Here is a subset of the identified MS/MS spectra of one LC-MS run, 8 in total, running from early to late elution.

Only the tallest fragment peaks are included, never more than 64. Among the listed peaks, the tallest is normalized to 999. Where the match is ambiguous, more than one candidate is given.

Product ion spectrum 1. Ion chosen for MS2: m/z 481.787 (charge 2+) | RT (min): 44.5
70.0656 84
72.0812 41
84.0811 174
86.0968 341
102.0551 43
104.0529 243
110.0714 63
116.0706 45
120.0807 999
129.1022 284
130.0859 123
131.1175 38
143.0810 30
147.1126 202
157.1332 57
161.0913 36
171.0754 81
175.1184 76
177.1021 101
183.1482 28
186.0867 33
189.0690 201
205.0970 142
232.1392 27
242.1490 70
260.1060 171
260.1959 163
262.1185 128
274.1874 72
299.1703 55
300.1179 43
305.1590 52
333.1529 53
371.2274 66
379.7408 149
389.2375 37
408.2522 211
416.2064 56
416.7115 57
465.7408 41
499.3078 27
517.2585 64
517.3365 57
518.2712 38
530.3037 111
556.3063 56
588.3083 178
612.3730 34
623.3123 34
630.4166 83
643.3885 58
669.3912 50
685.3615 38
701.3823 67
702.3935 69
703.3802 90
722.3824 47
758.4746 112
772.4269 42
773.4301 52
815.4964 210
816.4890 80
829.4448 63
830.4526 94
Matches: {"FGGALKELK": "99%"}
Molecular formula: C45H75N11O12 | Protein's organism: Bacillus atrophaeus | Residues the ladder does not order: none
Fragment annotation:
120.0807	F immonium
86.0968	L/I immonium
129.1022	y(1)-H2O+
408.2522	y(8)++
815.4964	y(8)+
147.1126	y(1)+
84.0811	K-NH3 immonium
260.1959	y(2)+
379.7408	y(7)++
205.0970	b(2)+
262.1185	b(3)+
130.0859	y(1)-NH3+
758.4746	y(7)+
177.1021	a(2)+
703.3802	b(7)+
630.4166	y(5)+
242.1490	internal-GAL
371.2274	y(3)-H2O+
517.3365	y(4)+
299.1703	internal-GGAL
333.1529	b(4)+
305.1590	a(4)+
102.0551	E immonium
685.3615	b(7)-H2O+
389.2375	y(3)+
186.0867	internal-GGA

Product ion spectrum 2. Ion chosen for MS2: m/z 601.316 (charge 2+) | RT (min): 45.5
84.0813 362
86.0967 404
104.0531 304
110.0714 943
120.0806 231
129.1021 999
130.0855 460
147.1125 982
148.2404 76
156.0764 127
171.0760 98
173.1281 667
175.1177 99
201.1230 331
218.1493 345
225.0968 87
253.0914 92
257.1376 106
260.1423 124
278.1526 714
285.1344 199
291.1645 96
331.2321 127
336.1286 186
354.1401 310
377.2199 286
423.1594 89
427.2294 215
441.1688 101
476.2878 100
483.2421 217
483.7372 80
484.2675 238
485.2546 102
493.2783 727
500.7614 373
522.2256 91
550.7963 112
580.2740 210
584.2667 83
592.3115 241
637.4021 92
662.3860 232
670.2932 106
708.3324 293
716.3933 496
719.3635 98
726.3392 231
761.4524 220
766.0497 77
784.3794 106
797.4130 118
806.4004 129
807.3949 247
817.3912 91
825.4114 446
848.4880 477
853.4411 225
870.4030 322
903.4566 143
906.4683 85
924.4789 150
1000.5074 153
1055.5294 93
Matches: {"TDHSVSVVVMK": "99%"}
Molecular formula: C51H88N14O17S | Protein's organism: Bacillus atrophaeus | Residues the ladder does not order: S6-V7
Fragment annotation:
129.1021	y(1)-H2O+
147.1125	y(1)+
110.0714	H immonium
493.2783	y(9)++
278.1526	y(2)+
848.4880	y(8)+
130.0855	y(1)-NH3+
825.4114	b(8)+
84.0813	K-NH3 immonium
354.1401	b(3)+
104.0531	M immonium
708.3324	b(7)-H2O+
377.2199	y(3)+
807.3949	b(8)-H2O+
592.3115	parent-H2O++
484.2675	y(9)-H2O++
662.3860	y(6)+
726.3392	b(7)+
761.4524	y(7)+
336.1286	b(3)-H2O+
924.4789	b(9)+
260.1423	y(2)-H2O+
797.4130	a(8)+
550.7963	y(10)++
441.1688	b(4)+
476.2878	y(4)+
1055.5294	b(10)+
253.0914	internal-DH
522.2256	b(5)-H2O+
423.1594	b(4)-H2O+
225.0968	internal-HS
906.4683	b(9)-H2O+

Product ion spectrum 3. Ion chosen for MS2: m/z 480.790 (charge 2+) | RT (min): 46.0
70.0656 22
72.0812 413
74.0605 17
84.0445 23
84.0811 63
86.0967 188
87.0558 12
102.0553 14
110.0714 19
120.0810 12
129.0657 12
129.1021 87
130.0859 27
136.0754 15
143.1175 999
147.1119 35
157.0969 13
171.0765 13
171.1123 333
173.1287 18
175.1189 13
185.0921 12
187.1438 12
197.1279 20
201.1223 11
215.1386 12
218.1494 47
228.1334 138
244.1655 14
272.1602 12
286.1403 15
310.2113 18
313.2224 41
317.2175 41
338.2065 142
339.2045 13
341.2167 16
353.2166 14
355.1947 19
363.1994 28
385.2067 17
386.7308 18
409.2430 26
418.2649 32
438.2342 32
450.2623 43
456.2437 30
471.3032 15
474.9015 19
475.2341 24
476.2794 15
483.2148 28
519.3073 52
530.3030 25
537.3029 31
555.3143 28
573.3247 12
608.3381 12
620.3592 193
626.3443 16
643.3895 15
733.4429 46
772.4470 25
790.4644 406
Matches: {"AVGLTTTVAK": "99%"}
Molecular formula: C42H77N11O14 | Protein's organism: Bacillus atrophaeus | Residues the ladder does not order: A1-V2
Fragment annotation:
143.1175	a(2)+
72.0812	V immonium
790.4644	y(8)+
171.1123	b(2)+
620.3592	y(6)+
86.0967	L/I immonium
228.1334	b(3)+
129.1021	y(1)-H2O+
84.0811	K-NH3 immonium
519.3073	y(5)+
218.1494	y(2)+
733.4429	y(7)+
313.2224	a(4)+
317.2175	y(3)+
147.1119	y(1)+
418.2649	y(4)+
130.0859	y(1)-NH3+
772.4470	y(8)-H2O+
197.1279	internal-LT-H2O
386.7308	y(8)-H2O++
74.0605	T immonium
626.3443	b(7)-H2O+
341.2167	b(4)+
157.0969	internal-VG
215.1386	internal-LT
187.1438	internal-LT-CO
272.1602	internal-GLT
201.1223	y(2)-NH3+

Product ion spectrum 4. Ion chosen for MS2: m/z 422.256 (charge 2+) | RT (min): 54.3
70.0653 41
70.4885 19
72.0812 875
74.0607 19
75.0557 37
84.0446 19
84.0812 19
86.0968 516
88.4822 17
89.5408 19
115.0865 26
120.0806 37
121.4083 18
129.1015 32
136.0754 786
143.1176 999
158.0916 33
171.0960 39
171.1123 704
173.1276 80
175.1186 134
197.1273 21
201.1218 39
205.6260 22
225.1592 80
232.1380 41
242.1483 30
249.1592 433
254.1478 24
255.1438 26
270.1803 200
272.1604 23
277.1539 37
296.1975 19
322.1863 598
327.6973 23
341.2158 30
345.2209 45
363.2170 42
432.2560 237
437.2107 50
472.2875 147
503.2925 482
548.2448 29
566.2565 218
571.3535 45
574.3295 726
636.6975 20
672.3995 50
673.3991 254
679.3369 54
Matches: {"GIVAASLGR": "99%"}
Molecular formula: C36H66N12O11 | Protein's organism: Bacillus atrophaeus | Residues the ladder does not order: G1-I2
Fragment annotation:
143.1176	a(2)+
72.0812	V immonium
574.3295	y(6)+
171.1123	b(2)+
86.0968	L/I immonium
503.2925	y(5)+
673.3991	y(7)+
432.2560	y(4)+
270.1803	b(3)+
175.1186	y(1)+
173.1276	internal-SL-CO
345.2209	y(3)+
232.1380	y(2)+
201.1218	internal-SL
158.0916	y(1)-NH3+
242.1483	internal-VAA
341.2158	b(4)+
Probable co-eluting peptide: VATVSLPR/2 at m/z 421.76, with b(3)+ 272.1604, y(4)+ 472.2875, y(5)+ 571.3535, y(6)+ 672.3995

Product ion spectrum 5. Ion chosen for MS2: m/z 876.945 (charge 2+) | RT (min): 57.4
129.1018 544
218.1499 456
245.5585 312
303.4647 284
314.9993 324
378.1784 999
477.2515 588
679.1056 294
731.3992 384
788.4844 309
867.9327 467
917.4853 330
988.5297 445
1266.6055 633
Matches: {"EYASGEKAEVIVVC[Carbamidomethyl]AK": "90%"}
Molecular formula: C76H125N19O26S | Protein's organism: Bacillus atrophaeus | Residues the ladder does not order: E1-E9, V10-V12, A15-K16
Fragment annotation:
378.1784	y(3)+
477.2515	y(4)+
129.1018	y(1)-H2O+
867.9327	parent-H2O++
218.1499	y(2)+
788.4844	y(7)+

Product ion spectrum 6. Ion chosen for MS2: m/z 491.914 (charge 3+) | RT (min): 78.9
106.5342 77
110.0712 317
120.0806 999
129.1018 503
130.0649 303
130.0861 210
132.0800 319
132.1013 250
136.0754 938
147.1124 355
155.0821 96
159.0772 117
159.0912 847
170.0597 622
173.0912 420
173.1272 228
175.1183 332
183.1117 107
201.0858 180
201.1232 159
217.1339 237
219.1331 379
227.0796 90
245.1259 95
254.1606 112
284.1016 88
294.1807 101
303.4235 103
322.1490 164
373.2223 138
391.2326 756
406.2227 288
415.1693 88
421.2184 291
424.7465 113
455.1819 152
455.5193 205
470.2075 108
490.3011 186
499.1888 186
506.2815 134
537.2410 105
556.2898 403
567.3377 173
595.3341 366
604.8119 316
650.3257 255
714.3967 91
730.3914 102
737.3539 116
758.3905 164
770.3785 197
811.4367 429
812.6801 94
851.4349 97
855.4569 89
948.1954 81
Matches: {"WGGTGGFPSHVPFK": "90%"}
Molecular formula: C71H96N18O17 | Protein's organism: Bacillus atrophaeus | Residues the ladder does not order: W1-F7, S9-H10
Fragment annotation:
120.0806	F immonium
159.0912	W immonium
391.2326	y(3)+
129.1018	y(1)-H2O+
811.4367	y(7)+
147.1124	y(1)+
110.0712	H immonium
421.2184	internal-PSHV
406.2227	y(7)++
130.0861	y(1)-NH3+
490.3011	y(4)+
322.1490	internal-PSH
373.2223	y(3)-H2O+
294.1807	y(2)+
714.3967	y(6)+

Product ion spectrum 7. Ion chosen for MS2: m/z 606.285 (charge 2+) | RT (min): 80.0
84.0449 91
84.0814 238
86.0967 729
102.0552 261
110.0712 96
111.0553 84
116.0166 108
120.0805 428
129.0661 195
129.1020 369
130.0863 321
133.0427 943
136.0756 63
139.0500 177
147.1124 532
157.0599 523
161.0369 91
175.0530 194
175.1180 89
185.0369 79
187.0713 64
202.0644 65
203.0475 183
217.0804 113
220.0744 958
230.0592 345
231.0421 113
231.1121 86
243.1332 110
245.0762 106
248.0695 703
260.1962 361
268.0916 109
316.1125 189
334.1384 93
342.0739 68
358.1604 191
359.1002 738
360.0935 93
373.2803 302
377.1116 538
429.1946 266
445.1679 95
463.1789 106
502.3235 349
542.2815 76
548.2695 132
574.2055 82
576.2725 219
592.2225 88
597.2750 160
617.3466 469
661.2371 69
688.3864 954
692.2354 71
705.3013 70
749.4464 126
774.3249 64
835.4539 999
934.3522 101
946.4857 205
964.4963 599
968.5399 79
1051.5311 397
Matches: {"C[Carbamidomethyl]SEFADELIK": "99%"}
Molecular formula: C52H82N12O19S | Protein's organism: Bacillus atrophaeus | Residues the ladder does not order: none
Fragment annotation:
835.4539	y(7)+
220.0744	a(2)+
688.3864	y(6)+
133.0427	a(1)+
359.1002	b(3)-H2O+
86.0967	L/I immonium
248.0695	b(2)+
964.4963	y(8)+
377.1116	b(3)+
147.1124	y(1)+
617.3466	y(5)+
120.0805	F immonium
1051.5311	y(9)+
129.1020	y(1)-H2O+
260.1962	y(2)+
502.3235	y(4)+
230.0592	b(2)-H2O+
130.0863	y(1)-NH3+
373.2803	y(3)+
429.1946	internal-ADEL
102.0552	E immonium
84.0814	K-NH3 immonium
946.4857	y(8)-H2O+
358.1604	internal-DEL
316.1125	internal-ADE
597.2750	parent-H2O++
217.0804	internal-SE
243.1332	internal-EL
463.1789	internal-EFAD
245.0762	internal-DE
934.3522	b(8)-H2O+
334.1384	internal-FAD
84.0449	E-H2O immonium
692.2354	b(6)-H2O+
187.0713	internal-AD

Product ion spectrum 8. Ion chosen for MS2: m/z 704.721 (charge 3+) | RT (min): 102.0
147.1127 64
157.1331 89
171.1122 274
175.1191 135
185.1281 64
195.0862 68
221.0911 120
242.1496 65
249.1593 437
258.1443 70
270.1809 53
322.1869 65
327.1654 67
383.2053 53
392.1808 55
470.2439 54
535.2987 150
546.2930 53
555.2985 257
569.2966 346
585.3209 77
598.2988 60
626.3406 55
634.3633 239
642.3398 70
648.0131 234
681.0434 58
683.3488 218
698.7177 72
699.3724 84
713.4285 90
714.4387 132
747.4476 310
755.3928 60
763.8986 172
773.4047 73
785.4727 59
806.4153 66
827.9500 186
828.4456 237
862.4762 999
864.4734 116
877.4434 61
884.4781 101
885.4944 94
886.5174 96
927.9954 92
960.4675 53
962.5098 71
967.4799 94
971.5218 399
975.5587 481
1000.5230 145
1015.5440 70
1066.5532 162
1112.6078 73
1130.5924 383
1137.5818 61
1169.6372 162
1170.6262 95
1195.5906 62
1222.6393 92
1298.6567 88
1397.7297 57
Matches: {"AVSSLKEVEGHIDIVNVFR": "99%"}
Molecular formula: C94H154N26O29 | Protein's organism: Bacillus atrophaeus | Residues the ladder does not order: A1-V2, V8-E9, N16-V17
Fragment annotation:
862.4762	y(7)+
975.5587	y(8)+
971.5218	y(17)++
569.2966	b(11)++
747.4476	y(6)+
171.1122	b(2)+
634.3633	y(5)+
828.4456	y(14)++ isotope
648.0131	y(17)+++
683.3488	b(13)++
827.9500	y(14)++
763.8986	y(13)++
1169.6372	y(10)+
535.2987	y(4)+
1000.5230	b(10)+
175.1191	y(1)+
884.4781	y(15)++
927.9954	y(16)++
699.3724	y(12)++
585.3209	y(10)++
1112.6078	y(9)+
698.7177	parent-H2O+++
962.5098	y(17)-H2O++
258.1443	b(3)+
195.0862	internal-GH
327.1654	b(4)-H2O+
322.1869	y(2)+
1137.5818	b(11)+
755.3928	y(13)-NH3++
1397.7297	y(12)+

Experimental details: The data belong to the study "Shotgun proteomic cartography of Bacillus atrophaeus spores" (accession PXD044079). The sample material stems from Bacillus atrophaeus ATCC 9372. Recorded for this sample: strain: ATCC 9372; material: spores; extract: SDS-PAGE single band, trypsin digest. For digestion, trypsin was used. Source instrument: Q Exactive HF.